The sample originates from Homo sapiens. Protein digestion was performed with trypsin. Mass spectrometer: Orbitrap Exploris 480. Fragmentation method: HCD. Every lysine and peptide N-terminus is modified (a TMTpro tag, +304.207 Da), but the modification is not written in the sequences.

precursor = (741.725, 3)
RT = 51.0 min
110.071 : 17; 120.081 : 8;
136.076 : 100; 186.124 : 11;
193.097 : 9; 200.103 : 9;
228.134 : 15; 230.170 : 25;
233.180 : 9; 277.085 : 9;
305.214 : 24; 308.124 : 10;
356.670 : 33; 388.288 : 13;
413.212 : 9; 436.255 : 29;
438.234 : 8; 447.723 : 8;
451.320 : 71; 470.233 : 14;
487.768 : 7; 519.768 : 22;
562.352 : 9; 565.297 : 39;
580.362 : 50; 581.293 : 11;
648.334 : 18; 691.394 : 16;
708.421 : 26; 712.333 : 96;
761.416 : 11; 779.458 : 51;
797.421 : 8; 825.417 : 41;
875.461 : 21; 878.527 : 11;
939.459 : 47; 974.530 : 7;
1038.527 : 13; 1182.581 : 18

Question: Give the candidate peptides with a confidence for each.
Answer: MEM[+15.9949]INVSGYVAQEK, firm

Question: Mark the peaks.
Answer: immonium Y at 136.076, b3 at 712.333, y1 at 451.320, y4 at 779.458, y2 at 580.362, b5 at 939.459, b4 at 825.417, b2 at 565.297, b1 at 436.255, y3 at 708.421, cleaved tag at 305.214, b5-CH4SO at 875.461, b3-CH4SO at 648.334, b8 at 1182.581, y3-NH3 at 691.394, internal-IN at 228.134, b6 at 1038.527, b4-CH4SO at 761.416, y5 at 878.527, internal-SGY at 308.124, internal-EM[+15.9949] at 277.085, internal-AQ at 200.103, y2-H2O at 562.352, a4 at 797.421, b6-CH4SO at 974.530

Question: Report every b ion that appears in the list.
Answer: b1, b2, b3, b4, b5, b6 and b8.

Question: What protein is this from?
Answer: Lon protease homolog, mitochondrial (LONP1, P36776), residues 653 to 666.